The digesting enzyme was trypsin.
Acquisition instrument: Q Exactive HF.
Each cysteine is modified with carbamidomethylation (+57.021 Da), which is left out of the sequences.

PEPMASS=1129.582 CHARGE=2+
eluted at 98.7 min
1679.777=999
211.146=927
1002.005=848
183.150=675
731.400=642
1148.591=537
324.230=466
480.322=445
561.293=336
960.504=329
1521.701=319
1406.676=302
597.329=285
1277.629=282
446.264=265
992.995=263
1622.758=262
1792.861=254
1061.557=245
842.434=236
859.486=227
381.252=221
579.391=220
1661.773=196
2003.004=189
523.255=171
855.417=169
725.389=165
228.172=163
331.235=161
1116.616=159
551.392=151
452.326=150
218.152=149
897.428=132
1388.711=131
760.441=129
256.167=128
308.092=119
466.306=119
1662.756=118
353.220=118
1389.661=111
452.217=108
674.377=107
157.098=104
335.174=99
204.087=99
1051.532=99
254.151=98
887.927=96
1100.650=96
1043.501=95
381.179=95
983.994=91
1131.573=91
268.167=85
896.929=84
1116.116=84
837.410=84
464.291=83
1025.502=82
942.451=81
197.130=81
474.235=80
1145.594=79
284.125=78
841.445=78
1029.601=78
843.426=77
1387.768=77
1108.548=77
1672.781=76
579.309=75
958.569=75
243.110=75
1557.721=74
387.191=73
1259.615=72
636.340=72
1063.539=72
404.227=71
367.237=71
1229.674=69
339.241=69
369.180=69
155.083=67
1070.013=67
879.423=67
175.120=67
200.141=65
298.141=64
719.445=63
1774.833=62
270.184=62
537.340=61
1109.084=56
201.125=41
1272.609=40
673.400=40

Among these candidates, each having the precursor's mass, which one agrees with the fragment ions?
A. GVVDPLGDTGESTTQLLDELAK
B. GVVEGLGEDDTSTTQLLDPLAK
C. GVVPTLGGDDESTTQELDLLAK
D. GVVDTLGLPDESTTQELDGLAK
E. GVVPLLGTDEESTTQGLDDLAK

Final answer: E, GVVPLLGTDEESTTQGLDDLAK. b and y ions with a match: 7 for A, 7 for B, 8 for C, 9 for D and 24 for E.

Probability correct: 99%
Peak annotations:
218.152,y2 +AK
331.235,y3 +L
446.264,y4 +D
561.293,y5 +D
674.377,y6 +L
731.400,y7 +G
960.504,y9 +TQ
1061.557,y10 +T
1148.591,y11 +S
1277.629,y12 +E
1406.676,y13 +E
1521.701,y14 +D
1622.758,y15 +T
1679.777,y16 +G
1792.861,y17 +L
896.929,y17 2+
2003.004,y19 +PL
1002.005,y19 2+
1051.532,y20 2+ +V
157.098,b2 +GV
256.167,b3 +V
353.220,b4 +P
466.306,b5 +L
579.391,b6 +L
200.141,y2-H2O
201.125,y2-NH3
841.445,y8-H2O
842.434,y8-NH3
1131.573,y11-NH3
1259.615,y12-H2O
1389.661,y13-NH3
1661.773,y16-H2O
1662.756,y16-NH3
1774.833,y17-H2O
887.927,y17-H2O 2+
992.995,y19-H2O 2+
719.445,b8-H2O
228.172,a3
551.392,a6
183.150,internal-PL-CO
197.130,internal-VP
211.146,internal-PL
324.230,internal-PLL
381.252,internal-PLLG
387.191,internal-LGTD
597.329,internal-PLLGTD
897.428,y17 2+ 13C